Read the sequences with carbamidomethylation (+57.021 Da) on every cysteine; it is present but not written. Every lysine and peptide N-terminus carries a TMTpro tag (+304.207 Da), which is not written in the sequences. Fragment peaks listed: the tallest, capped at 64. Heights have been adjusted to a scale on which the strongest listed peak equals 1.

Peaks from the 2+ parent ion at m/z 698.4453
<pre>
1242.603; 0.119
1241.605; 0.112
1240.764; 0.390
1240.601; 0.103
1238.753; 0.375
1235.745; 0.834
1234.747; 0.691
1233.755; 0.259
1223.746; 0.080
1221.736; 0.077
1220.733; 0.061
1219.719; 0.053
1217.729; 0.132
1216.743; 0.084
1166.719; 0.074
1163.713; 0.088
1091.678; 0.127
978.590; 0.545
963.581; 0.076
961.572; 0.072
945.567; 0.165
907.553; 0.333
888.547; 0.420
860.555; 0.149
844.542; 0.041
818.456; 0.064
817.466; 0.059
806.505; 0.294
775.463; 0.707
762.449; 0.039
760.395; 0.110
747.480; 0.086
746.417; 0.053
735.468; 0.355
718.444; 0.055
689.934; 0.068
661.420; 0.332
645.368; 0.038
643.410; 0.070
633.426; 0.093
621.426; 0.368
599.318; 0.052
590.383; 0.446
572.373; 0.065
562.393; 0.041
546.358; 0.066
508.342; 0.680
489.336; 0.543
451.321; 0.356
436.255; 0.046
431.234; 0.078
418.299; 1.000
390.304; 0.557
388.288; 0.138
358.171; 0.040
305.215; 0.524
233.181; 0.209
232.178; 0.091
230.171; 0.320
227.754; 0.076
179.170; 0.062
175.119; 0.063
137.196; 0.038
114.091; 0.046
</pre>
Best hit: IATANLGK
Conf.: 0.99
Lower-ranked matches: none
Chemical formula: C50[13C]14H112N12[15N]4O17 | Calculated mass: 1394.8742 Da | Precursor error: +1.3 ppm | Backbone bonds with an ion: 7 of 7 | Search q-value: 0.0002 | Taxon: Homo sapiens
Peak annotations:
  451.321 y1+ +K
  508.342 y2+ +G
  621.426 y3+ +L
  735.468 y4+ +N
  806.505 y5+ +A
  907.553 y6+ +T
  978.590 y7+ +A
  418.299 b1+ +I
  489.336 b2+ +A
  590.383 b3+ +T
  661.420 b4+ +A
  775.463 b5+ +N
  888.547 b6+ +L
  945.567 b7+ +G
  718.444 y4-NH3+
  961.572 y7-NH3+
  572.373 b3-H2O+
  643.410 b4-H2O+
  390.304 a1+
  562.393 a3+
  633.426 a4+
  860.555 a6+
  689.934 precursor-NH3++
  358.171 int(ATAN)
  305.215 whole tag

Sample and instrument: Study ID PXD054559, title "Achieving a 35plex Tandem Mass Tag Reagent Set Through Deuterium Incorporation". Origin (species): Homo sapiens. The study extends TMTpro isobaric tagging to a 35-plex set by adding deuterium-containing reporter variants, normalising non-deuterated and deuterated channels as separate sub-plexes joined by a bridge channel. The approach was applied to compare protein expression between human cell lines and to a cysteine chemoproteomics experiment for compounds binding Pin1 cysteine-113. Conditions of this sample: material: cells. The proteins had been digested by trypsin. Which fragmentation method? HCD.